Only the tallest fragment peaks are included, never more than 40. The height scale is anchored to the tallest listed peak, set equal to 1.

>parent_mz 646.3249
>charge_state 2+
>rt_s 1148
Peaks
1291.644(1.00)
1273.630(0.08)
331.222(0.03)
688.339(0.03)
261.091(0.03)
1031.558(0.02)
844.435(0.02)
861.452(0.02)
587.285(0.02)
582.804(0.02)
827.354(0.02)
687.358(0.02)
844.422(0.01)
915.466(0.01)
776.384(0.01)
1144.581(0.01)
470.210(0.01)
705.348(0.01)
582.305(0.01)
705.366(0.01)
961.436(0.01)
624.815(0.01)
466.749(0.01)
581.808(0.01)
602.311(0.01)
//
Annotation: y2 +RR at 331.222 | y6 at 705.366 | y8 +GV at 861.452 | y9++ +A at 466.749 | y10 +V at 1031.558 | y11++ +M at 581.808 | b2 +EM at 261.091 | b6 at 587.285 | b10 at 961.436 | y6-H2O at 687.358 | y6-NH3 at 688.339 | y8-NH3 at 844.422 | y9-NH3 at 915.466 | y11-H2O at 1144.581 | b5-H2O at 470.210 | p at 1291.644 | y11++ iso1 at 582.305
Candidate peptides:
1) EMVAGVSTADRR, probability 99%
Precursor error: +0.2 ppm
Bonds covered: 6 of 11
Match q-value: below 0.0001
Protein match: MuttS related protein (CCNA_03855, A0A0H3CCN6)
Location: 163-174
Stretches of unproven order: G5-V6, S7-D10

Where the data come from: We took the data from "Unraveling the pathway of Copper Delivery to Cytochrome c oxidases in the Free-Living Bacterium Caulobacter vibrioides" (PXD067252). organism=Caulobacter vibrioides NA1000. Sample conditions: strain: NA1000; material: whole cells. The protease used was trypsin. The instrument was timsTOF Pro.